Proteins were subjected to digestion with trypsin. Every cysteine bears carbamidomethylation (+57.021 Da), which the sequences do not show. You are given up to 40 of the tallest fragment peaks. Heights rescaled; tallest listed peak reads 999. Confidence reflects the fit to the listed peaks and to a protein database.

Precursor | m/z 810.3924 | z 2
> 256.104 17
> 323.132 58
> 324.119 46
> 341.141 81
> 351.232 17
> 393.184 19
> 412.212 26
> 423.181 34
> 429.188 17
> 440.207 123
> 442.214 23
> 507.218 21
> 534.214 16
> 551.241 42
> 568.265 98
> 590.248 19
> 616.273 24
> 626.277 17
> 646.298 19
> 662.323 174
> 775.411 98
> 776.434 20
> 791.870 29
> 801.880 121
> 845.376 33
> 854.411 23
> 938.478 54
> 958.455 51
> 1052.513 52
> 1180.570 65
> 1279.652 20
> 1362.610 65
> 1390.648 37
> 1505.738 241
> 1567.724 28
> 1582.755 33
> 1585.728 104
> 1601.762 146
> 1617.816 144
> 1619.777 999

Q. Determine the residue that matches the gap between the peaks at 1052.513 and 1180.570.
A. Measured gap 128.057 versus residue mass 128.059: a match to glutamine (Q).

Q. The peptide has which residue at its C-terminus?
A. That is arginine (R).

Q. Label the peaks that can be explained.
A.
| m/z | ion |
|---|---|
| 662.32 | y5 |
| 775.41 | y6 +I |
| 938.48 | y7 +Y |
| 1052.51 | y8 +N |
| 1180.57 | y9 +Q |
| 1279.65 | y10 +V |
| 1505.74 | y12 +PE |
| 341.14 | b3 +NPE |
| 440.21 | b4 +V |
| 568.27 | b5 +Q |
| 845.38 | b7 +NY |
| 958.46 | b8 +I |
| 1390.65 | y11-H2O |
| 323.13 | b3-H2O |
| 324.12 | b3-NH3 |
| 423.18 | b4-NH3 |
| 551.24 | b5-NH3 |
| 801.88 | parent-NH3²⁺ |
| 1619.78 | parent |

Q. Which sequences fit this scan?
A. NPEVQNYICDVIR
Posterior probability: 0.99

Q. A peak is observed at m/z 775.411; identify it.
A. What appears at m/z 775.411 is y6, namely the last 6 residues (ICDVIR), charge 1+.

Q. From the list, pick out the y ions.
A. y5, y6, y7, y8, y9, y10 and y12.